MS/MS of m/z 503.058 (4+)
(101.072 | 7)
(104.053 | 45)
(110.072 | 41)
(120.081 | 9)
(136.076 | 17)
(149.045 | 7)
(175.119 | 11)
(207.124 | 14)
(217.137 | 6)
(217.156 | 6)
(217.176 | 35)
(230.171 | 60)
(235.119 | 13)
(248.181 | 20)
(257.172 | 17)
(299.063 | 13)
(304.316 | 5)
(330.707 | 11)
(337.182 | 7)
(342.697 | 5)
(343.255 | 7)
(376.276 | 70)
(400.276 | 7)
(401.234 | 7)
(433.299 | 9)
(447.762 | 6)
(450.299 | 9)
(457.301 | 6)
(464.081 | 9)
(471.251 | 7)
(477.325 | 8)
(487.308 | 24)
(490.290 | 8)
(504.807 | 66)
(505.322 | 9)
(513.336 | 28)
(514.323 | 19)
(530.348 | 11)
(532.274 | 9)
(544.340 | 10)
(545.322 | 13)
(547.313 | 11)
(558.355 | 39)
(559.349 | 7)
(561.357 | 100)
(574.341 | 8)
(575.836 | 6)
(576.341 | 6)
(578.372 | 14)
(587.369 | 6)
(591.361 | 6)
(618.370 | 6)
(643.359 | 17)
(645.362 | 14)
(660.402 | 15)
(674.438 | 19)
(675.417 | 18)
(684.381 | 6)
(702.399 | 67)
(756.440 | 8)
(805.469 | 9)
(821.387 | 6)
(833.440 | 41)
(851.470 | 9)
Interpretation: [TMT6plex]-NGMILK[TMT6plex]PHFHK[TMT6plex] - very high
Mods: a TMT 6/10/11-plex tag on the N-terminus, a TMT 6/10/11-plex tag on K6 and a TMT 6/10/11-plex tag on K11
Theoretical neutral mass: 2008.2013 Da
Matched intensity: 36%
Measured neutral mass: 2008.203 Da
Fragment assignments:
(101.072 | 7) unassigned
(104.053 | 45) imm M
(110.072 | 41) imm H
(120.081 | 9) imm F
(136.076 | 17) unassigned
(149.045 | 7) unassigned
(175.119 | 11) unassigned
(207.124 | 14) unassigned
(217.137 | 6) unassigned
(217.156 | 6) unassigned
(217.176 | 35) unassigned
(230.171 | 60) intact tag
(235.119 | 13) unassigned
(248.181 | 20) unassigned
(257.172 | 17) y2^2
(299.063 | 13) unassigned
(304.316 | 5) unassigned
(330.707 | 11) y3^2
(337.182 | 7) unassigned
(342.697 | 5) unassigned
(343.255 | 7) unassigned
(376.276 | 70) y1
(400.276 | 7) unassigned
(401.234 | 7) b2
(433.299 | 9) unassigned
(447.762 | 6) y5^2
(450.299 | 9) unassigned
(457.301 | 6) unassigned
(464.081 | 9) unassigned
(471.251 | 7) unassigned
(477.325 | 8) unassigned
(487.308 | 24) unassigned
(490.290 | 8) unassigned
(504.807 | 66) unassigned
(505.322 | 9) unassigned
(513.336 | 28) y2
(514.323 | 19) unassigned
(530.348 | 11) unassigned
(532.274 | 9) b3
(544.340 | 10) unassigned
(545.322 | 13) b10^3
(547.313 | 11) unassigned
(558.355 | 39) b6^2
(559.349 | 7) unassigned
(561.357 | 100) unassigned
(574.341 | 8) unassigned
(575.836 | 6) unassigned
(576.341 | 6) unassigned
(578.372 | 14) unassigned
(587.369 | 6) unassigned
(591.361 | 6) unassigned
(618.370 | 6) unassigned
(643.359 | 17) unassigned
(645.362 | 14) b4
(660.402 | 15) y3
(674.438 | 19) unassigned
(675.417 | 18) b8^2
(684.381 | 6) unassigned
(702.399 | 67) unassigned
(756.440 | 8) unassigned
(805.469 | 9) unassigned
(821.387 | 6) unassigned
(833.440 | 41) unassigned
(851.470 | 9) unassigned

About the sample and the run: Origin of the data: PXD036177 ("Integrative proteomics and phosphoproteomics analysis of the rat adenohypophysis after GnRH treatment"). The origin of the sample is Rattus norvegicus. Adenohypophysis lysed in 8 M urea, reduced, alkylated, trypsin digested, TMT labelled, high-pH reverse-phase fractionated, IMAC phosphopeptide enrichment; EASY-nLC 1200 nanoLC coupled to Q Exactive HF-X, DDA, MaxQuant. Sample conditions: material: adenohypophysis; multiplexed conditions: negative control and GnRH (gonadorelin) treated. Digestion of the proteins employed trypsin. Fragmentation type: HCD.